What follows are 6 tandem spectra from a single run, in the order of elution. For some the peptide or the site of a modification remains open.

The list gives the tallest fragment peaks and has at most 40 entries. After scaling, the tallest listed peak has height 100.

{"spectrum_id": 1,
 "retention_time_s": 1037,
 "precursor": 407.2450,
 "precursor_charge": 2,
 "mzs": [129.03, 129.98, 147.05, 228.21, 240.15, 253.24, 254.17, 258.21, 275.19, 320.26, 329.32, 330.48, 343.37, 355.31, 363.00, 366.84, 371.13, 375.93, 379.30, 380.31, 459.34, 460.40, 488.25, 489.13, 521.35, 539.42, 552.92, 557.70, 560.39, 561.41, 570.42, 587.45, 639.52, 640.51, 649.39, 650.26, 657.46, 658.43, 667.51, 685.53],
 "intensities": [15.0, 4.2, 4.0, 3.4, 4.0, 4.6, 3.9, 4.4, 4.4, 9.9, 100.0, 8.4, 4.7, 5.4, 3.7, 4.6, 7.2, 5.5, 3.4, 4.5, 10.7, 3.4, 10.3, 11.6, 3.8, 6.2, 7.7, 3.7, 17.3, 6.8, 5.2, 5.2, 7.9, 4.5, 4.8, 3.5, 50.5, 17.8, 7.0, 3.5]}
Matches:
  (+27.99)-KPTAIQK: highly likely
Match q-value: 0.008 | From protein: Probable eukaryotic initiation factor 4A (TCDM_08391, V5ASE8) | Location: 45-51 | Measured neutral mass: 812.475 Da | Order not shown by the fragments: A4-I5
Fragment annotation: a_1 or y_1-H2O at 129.03; y_1 at 147.05; y_2-NH3 at 258.21; y_2 at 275.19; y_6-H2O++ at 320.26; y_6++ at 329.32; b_3 at 355.31; y_4 at 459.34; y_4 isotope at 460.40; b_5-H2O at 521.35; b_5 at 539.42; y_5 at 560.39; y_5 isotope at 561.41; b_6-H2O at 649.39; y_6 at 657.46; y_6 isotope at 658.43; b_6 at 667.51

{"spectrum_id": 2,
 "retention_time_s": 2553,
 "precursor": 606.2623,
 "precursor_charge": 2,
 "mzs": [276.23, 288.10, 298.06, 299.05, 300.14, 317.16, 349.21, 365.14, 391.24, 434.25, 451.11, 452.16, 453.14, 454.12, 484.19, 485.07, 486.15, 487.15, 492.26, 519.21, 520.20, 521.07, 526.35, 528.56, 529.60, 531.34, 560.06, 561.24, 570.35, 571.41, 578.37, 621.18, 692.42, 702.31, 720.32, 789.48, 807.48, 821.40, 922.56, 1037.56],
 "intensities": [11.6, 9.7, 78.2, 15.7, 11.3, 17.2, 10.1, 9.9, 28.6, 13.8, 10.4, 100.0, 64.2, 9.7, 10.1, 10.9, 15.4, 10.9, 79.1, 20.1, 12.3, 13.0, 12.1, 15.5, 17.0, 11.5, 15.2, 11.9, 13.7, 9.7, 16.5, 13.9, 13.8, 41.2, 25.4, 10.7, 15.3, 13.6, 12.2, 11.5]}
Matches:
  (+27.99)-NFDDTVTSER: highly likely
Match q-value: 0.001 | From protein: Polyadenylate-binding protein (TCDM_00069, V5DUJ1) | Location: 294-303 | Measured neutral mass: 1210.510 Da | Order not shown by the fragments: N1-F2, S8-E9
Fragment annotation: y_3 at 391.24; y_4 at 492.26; b_4 at 520.20; b_5 at 621.18; y_6 at 692.42; b_6-H2O at 702.31; b_6 at 720.32; y_7 at 807.48; b_7 at 821.40; y_8 at 922.56; b_9 at 1037.56

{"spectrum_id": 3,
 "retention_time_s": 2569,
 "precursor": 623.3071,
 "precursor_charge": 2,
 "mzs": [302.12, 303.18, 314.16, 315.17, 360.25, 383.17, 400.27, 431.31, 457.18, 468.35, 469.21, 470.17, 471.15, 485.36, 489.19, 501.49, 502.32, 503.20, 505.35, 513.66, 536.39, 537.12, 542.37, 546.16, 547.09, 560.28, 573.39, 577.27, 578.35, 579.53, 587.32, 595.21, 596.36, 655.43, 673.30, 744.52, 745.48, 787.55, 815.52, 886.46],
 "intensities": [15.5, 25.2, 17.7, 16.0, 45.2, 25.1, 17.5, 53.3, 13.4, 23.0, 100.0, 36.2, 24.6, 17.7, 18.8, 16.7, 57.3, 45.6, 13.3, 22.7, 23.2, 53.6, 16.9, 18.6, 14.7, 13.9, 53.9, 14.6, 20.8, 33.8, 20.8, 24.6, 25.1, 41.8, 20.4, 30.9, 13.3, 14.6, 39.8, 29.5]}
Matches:
  TAEET(+27.99)LAAAGQR: more likely than not
  (+27.99)-TAEETLAAAGQR: less likely
Same sequence; the site is what is uncertain.
From protein: pyruvate, phosphate dikinase (TCDM_00696, V5BBD4) | Location: 749-760 | Measured neutral mass: 1244.600 Da
Fragment annotation under the best match: b_3 at 302.12; y_2 at 303.18; y_3 at 360.25; y_4 at 431.31; y_5-NH3 at 485.36; y_5 at 502.32; b_5-H2O at 542.37; b_5 at 560.28; y_6 at 573.39; b_6 at 673.30; b_7 at 744.52; b_7 isotope at 745.48; y_8 at 815.52; b_9 at 886.46

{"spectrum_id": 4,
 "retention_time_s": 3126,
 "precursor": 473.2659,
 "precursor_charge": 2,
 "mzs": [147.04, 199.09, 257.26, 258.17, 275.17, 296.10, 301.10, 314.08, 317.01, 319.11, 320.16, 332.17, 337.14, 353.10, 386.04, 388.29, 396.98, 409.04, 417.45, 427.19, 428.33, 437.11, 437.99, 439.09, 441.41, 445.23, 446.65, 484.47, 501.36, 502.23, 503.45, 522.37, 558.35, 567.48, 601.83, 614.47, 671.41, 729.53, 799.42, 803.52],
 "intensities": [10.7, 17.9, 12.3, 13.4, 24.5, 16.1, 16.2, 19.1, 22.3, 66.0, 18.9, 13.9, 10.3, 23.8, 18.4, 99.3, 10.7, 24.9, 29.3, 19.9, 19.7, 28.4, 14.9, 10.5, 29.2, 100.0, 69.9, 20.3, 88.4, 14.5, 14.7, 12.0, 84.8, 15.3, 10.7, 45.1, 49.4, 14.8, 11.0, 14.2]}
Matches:
  (+27.99)-STDLLLQK: more likely than not
  S(+27.99)TDLLLQK: less likely
Same sequence; the site is what is uncertain.
From protein: Histone H3 (TCDM_14033, V5BEW0) | Location: 55-62 | Measured neutral mass: 944.517 Da
Fragment annotation under the best match: y_1 at 147.04; b_2-H2O at 199.09; y_2-H2O at 257.26; y_2-NH3 at 258.17; y_2 at 275.17; b_3-H2O at 314.08; b_3 at 332.17; y_3 at 388.29; b_4-H2O at 427.19; b_4 at 445.23; y_4 at 501.36; y_4 isotope at 502.23; b_5 at 558.35; y_5 at 614.47; b_6 at 671.41; y_6 at 729.53; b_7 at 799.42

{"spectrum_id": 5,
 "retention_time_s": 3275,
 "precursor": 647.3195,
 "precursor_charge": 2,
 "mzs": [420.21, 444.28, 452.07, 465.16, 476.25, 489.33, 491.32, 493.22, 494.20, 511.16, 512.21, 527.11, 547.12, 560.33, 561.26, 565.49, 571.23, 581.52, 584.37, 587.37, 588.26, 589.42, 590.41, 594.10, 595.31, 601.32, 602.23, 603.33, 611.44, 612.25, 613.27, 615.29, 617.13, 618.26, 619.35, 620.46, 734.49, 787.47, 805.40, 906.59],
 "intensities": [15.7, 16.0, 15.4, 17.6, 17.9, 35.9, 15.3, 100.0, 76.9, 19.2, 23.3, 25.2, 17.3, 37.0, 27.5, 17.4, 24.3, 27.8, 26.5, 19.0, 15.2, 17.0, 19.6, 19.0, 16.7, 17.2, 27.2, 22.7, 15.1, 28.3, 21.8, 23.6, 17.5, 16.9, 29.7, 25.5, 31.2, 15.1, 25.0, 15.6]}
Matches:
  (+27.99)-VYESNLADLNK: less likely
Measured neutral mass: 1292.624 Da
Fragment annotation: b_3 at 420.21; y_4 at 489.33; y_5 at 560.33; b_6 at 734.49; y_7 at 787.47; b_7 at 805.40

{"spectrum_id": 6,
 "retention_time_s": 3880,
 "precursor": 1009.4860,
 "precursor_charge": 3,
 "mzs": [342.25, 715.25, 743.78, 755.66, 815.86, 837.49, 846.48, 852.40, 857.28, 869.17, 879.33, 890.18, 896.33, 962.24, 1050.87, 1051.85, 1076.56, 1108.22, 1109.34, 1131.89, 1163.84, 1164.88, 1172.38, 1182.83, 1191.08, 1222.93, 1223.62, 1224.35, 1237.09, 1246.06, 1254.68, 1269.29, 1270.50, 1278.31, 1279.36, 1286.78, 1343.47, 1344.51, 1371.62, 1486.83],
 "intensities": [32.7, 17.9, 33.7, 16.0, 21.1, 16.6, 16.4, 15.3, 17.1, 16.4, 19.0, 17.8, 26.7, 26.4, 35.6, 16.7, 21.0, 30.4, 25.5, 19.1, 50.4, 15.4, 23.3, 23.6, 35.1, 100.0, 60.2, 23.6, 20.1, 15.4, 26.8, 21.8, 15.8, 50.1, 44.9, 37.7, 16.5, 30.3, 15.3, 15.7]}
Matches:
  (+27.99)-ELALQTQDLC(+57.02)NNIGHHM(+15.99)GLAAYASIGGK: less likely
Measured neutral mass: 3025.436 Da
Fragment annotation: b_3 at 342.25; y_14++ at 715.25; y_15++ at 743.78; y_9 at 837.49; y_17++ at 857.28; y_20++ at 1050.87; y_21++ at 1108.22; y_22++ at 1172.38; y_23++ at 1222.93; y_24++ at 1286.78; y_25++ at 1343.47

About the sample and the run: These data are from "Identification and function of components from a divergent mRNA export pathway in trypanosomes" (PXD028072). The sample was sourced from Trypanosoma cruzi Dm28c. Recorded for this sample: strain: Dm28c; treatment: pull-down bait TceIF4AIII. Protease for the digest: trypsin. Mass spectrometer: LTQ Orbitrap XL ETD. The fragment scans are low resolution (about ±0.5 m/z).